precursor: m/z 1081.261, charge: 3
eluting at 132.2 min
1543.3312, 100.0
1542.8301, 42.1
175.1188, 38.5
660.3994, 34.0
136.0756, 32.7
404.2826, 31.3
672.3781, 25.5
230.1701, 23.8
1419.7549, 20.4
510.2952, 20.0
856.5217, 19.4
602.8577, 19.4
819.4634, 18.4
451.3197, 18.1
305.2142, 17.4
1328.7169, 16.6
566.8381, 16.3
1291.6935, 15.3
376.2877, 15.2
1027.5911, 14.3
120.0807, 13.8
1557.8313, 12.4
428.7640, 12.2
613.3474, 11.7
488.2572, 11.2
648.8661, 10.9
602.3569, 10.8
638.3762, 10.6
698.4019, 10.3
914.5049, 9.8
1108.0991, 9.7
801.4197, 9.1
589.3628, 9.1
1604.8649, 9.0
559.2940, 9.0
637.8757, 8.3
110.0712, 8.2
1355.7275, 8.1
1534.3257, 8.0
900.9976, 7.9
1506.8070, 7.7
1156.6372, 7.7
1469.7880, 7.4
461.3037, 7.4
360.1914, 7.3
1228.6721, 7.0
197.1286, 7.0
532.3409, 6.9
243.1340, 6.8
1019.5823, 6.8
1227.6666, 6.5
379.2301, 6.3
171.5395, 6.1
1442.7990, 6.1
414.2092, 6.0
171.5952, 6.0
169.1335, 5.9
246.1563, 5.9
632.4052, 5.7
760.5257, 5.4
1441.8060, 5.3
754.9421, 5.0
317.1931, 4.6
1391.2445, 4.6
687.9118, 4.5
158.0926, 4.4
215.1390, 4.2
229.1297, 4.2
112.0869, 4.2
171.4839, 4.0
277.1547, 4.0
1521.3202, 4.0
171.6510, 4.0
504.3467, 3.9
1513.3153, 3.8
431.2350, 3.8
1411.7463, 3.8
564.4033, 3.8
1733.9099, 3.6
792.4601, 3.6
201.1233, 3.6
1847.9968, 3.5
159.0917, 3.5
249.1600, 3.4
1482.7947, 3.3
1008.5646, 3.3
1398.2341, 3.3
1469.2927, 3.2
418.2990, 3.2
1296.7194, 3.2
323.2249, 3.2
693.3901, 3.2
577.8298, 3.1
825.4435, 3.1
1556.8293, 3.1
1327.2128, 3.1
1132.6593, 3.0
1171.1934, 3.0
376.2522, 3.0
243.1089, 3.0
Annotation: none
Peptide: unidentified

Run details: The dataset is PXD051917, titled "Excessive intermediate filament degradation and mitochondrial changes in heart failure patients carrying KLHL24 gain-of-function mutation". The sample analysed here came from Homo sapiens. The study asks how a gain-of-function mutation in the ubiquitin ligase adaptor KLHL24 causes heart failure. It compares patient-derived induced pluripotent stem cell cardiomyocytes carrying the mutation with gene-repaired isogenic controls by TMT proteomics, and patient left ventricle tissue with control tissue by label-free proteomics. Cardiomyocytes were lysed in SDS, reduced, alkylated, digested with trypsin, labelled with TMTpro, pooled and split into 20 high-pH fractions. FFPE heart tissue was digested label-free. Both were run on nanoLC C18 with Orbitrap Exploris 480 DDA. Digested with trypsin. Instrument: Orbitrap Exploris 480, HCD.